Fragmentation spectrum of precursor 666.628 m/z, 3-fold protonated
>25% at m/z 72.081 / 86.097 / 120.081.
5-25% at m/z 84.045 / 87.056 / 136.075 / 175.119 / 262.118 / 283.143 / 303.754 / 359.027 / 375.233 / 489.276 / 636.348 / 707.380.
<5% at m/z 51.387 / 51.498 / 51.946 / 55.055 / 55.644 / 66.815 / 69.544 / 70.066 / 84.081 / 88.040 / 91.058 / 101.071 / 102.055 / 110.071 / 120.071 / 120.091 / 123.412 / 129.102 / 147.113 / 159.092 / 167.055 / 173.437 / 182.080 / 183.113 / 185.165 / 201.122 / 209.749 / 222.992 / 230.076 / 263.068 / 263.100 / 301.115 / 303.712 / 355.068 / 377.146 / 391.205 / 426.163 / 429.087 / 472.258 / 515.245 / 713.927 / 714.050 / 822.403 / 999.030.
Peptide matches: {"YFDM[+15.9949]DQVFNDAFNTVR": "high, 90%"}
Modifications: oxidation on M4
Calculated mass: 1996.8625 Da
Intensity explained: 69%
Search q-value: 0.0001
Marked peaks: 72.081 [V immonium]; 84.045 [Q-NH3 immonium]; 87.056 [N immonium]; 88.040 [D immonium]; 101.071 [Q immonium]; 120.081 [F immonium]; 136.075 [Y immonium]; 175.119 [y1]; 183.113 [internal-TV-H2O]; 201.122 [internal-TV]; 230.076 [internal-ND]; 262.118 [internal-FN]; 263.068 [internal-DM[+15.9949]]; 263.100 [internal-FD]; 283.143 [a2]; 301.115 [internal-NDA]; 375.233 [y3]; 377.146 [internal-FND]; 426.163 [b3]; 489.276 [y4]; 636.348 [y5]; 707.380 [y6]; 822.403 [y7]

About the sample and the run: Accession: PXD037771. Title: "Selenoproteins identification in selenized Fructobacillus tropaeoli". Organism of origin: Fructobacillus tropaeoli. Cleaved with trypsin. Spectra from Q Exactive HF, fragmentation method HCD.